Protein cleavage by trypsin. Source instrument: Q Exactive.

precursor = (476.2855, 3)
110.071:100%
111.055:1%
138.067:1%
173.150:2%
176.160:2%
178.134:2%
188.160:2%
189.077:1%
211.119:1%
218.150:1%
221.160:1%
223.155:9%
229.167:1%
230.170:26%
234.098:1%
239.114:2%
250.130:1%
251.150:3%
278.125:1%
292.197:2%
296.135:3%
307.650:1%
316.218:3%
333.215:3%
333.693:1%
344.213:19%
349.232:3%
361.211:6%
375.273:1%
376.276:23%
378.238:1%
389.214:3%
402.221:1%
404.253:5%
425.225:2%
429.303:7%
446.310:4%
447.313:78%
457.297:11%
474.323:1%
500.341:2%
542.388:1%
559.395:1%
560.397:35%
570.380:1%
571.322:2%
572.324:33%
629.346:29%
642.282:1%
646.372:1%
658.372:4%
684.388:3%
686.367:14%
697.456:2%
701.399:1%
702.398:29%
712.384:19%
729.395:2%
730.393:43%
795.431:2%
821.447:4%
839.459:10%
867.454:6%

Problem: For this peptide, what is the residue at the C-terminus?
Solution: Lysine, symbol K.

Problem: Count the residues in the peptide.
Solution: Its length is 9 residues.

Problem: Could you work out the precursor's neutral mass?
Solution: A neutral mass of 1425.835 Da follows from (m/z − 1.00728) × 3.

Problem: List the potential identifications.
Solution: [+229.1629]-NIDGTHIAK[+229.1629]
Confidence: 0.99
Also possible: n/a

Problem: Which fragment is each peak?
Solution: Imm-H at 110.071, int TH-CO at 211.119, int HI-CO at 223.155, tag ion at 230.170, int TH at 239.114, int HI at 251.150, int GTH-H2O at 278.125, int GTH at 296.135, a1 at 316.218, b1 at 344.213, y4 2+ at 349.232, y1 at 376.276, b6-H2O 2+ at 425.225, a2 at 429.303, y2 at 447.313, b2 at 457.297, y3-H2O at 542.388, y3 at 560.397, b3 at 572.324, b4 at 629.346, y4 at 697.456, a5 at 702.398, b5-H2O at 712.384, b5 at 730.393, a6 at 839.459, b6 at 867.454

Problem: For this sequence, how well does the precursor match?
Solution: The deviation from the calculated m/z of 476.2855 is +0.1 ppm.

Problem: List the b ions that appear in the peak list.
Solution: b1, b2, b3, b4, b5 and b6.

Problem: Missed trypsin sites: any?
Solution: The peptide contains none.

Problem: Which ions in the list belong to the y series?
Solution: y1, y2, y3 and y4.